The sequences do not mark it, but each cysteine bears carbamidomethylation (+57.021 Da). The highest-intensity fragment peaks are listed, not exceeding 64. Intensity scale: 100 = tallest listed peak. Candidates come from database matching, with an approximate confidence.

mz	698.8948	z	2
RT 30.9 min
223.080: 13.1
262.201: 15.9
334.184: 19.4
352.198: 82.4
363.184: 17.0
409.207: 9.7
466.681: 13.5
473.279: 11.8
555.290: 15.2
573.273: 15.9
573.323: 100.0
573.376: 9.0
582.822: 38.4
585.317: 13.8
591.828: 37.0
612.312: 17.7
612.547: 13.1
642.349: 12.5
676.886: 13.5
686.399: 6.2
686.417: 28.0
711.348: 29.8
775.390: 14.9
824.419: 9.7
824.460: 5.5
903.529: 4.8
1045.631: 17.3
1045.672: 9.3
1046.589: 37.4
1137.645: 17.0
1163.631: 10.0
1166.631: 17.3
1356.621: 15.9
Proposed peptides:
  ITHPYVIPLESK (confidence 99%)
Elemental formula: C66H105N15O18 | Backbone bonds with an ion: 8 of 11 | Source protein: 3-methylmercaptopropionyl-CoA ligase (CCNA_01382, A0A0H3C6D9) | Protein positions: 182-193 | Taxon: Caulobacter vibrioides | Precursor neutral mass: 1395.775 Da | Specificity: one end was not made by the enzyme
Marked peaks:
m/z 363.184: y(3)
m/z 573.323: y(5)
m/z 686.417: y(6)
m/z 591.828: y(10)^2+
m/z 642.349: y(11)^2+
m/z 352.198: b(3)
m/z 612.312: b(5)
m/z 824.460: b(7)
m/z 1163.631: b(10)
m/z 582.822: y(10)-H2O^2+
m/z 334.184: b(3)-H2O

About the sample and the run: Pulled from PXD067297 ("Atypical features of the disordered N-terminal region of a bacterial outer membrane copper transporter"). The sample was taken from Caulobacter vibrioides NA1000. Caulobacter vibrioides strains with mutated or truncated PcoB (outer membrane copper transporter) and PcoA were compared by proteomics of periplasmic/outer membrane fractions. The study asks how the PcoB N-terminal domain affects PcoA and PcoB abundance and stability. Conditions of this sample: strain: NA1000; medium: PYE. Protease used: trypsin. Instrument = timsTOF Pro.